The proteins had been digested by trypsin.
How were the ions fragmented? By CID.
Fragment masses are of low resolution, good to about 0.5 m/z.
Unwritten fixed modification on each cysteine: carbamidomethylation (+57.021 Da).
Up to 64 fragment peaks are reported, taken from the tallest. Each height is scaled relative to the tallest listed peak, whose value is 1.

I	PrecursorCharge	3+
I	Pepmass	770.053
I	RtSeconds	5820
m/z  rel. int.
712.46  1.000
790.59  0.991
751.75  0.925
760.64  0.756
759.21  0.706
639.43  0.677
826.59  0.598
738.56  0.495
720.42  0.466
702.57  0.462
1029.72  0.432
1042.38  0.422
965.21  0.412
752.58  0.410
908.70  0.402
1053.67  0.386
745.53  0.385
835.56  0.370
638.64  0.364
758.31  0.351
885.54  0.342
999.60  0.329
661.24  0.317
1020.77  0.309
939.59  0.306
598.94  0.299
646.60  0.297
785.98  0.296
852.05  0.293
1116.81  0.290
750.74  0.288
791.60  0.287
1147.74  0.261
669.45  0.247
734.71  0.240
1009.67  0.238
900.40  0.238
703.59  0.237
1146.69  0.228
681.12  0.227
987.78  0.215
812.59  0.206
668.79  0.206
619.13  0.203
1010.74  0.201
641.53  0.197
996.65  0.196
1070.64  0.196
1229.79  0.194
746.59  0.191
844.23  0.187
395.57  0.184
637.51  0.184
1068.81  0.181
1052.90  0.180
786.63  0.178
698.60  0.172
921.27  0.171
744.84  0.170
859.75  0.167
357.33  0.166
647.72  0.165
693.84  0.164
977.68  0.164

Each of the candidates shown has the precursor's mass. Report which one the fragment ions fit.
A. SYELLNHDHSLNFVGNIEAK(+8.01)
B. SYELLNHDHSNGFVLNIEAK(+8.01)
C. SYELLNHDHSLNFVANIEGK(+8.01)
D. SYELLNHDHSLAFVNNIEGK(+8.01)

The answer is A. Matched b and y ion counts: 17 for A, 11 for B, 14 for C and 8 for D.

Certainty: confident, 99%
Identified fragments: 598.94 is b10^2+, 639.43 is y6, 668.79 is y12^2+, 712.46 is b12^2+, 720.42 is b6, 738.56 is y7, 785.98 is b13^2+ or y14-H2O^2+, 826.59 is b14-H2O^2+, 835.56 is b14^2+, 852.05 is y15^2+, 885.54 is y8, 908.70 is y16^2+, 921.27 is b16^2+, 965.21 is y17^2+, 977.68 is b17^2+, 999.60 is y9, 1029.72 is y18^2+, 1042.38 is b18^2+, 1068.81 is b19-H2O^2+